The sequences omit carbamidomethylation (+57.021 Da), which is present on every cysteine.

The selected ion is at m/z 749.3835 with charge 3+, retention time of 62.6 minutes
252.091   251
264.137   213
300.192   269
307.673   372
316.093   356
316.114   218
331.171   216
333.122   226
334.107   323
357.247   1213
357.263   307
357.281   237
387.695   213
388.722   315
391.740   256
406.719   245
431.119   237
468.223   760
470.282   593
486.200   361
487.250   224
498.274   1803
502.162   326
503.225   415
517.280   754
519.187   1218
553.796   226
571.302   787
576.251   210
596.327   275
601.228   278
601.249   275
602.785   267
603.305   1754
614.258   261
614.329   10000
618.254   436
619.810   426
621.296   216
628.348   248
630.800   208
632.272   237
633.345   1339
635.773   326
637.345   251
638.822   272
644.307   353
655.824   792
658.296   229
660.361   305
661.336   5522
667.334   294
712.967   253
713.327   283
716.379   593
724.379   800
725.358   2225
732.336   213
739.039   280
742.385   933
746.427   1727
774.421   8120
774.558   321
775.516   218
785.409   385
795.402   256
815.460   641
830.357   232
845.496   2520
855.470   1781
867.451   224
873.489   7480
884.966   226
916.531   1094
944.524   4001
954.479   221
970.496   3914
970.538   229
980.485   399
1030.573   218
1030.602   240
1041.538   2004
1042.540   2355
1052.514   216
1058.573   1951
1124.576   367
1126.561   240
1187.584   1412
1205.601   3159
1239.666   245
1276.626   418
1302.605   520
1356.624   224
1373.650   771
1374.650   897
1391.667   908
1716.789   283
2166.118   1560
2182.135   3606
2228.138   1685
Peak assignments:
- y3+ +PLK, 357.247
- y4+ +C, 517.280
- y5+ +P, 614.329
- y6+ +Q, 742.385
- y7+ +L, 855.470
- y8+ +D, 970.496
- y9+ +A, 1041.538
- y11+ +NM(+15.99), 1302.605
- y12+ +A, 1373.650
- b4+, 498.274
- b5+ +Y, 661.336
- b5++, 331.171
- b6+ +L, 774.421
- b7+ +V, 873.489
- b8+ +A, 944.524
- b9+ +N, 1058.573
- b10+ +M(+15.99), 1205.601
- b10++, 603.305
- b11+ +A, 1276.626
- b11++, 638.822
- b12+ +D, 1391.667
- y6-NH3+, 725.358
- y10-CH4SO+, 1124.576
- y12-NH3+, 1356.624
- b5-NH3+, 644.307
- b10-H2O+, 1187.584
- b12-NH3+, 1374.650
- a4+, 470.282
- a5+, 633.345
- a6+, 746.427
- a7+, 845.496
- a8+, 916.531
- a9+, 1030.573
- int ANM(+15.99), 333.122
- int M(+15.99)AD, 334.107
- int PCPL, 468.223
- y9+ 13C, 1042.540
Potential peptides:
- RNNLYLVANM(+15.99)ADLQPCPLK: 99%
Modified residues: oxidation on M10
Monoisotopic mass: 2245.1347 Da
Precursor mass error: -2.7 ppm
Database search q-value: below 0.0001
Protein: Biotinidase (LOC116066871, A0A8C9ZR97)
Residues: 134-152
Observed mass: 2245.129 Da
Residues the ladder does not order: R1-L4, P17-K19

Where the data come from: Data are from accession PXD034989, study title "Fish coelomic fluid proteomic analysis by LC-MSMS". The peptides come from proteins digested with trypsin. Note that the instrument was timsTOF Pro.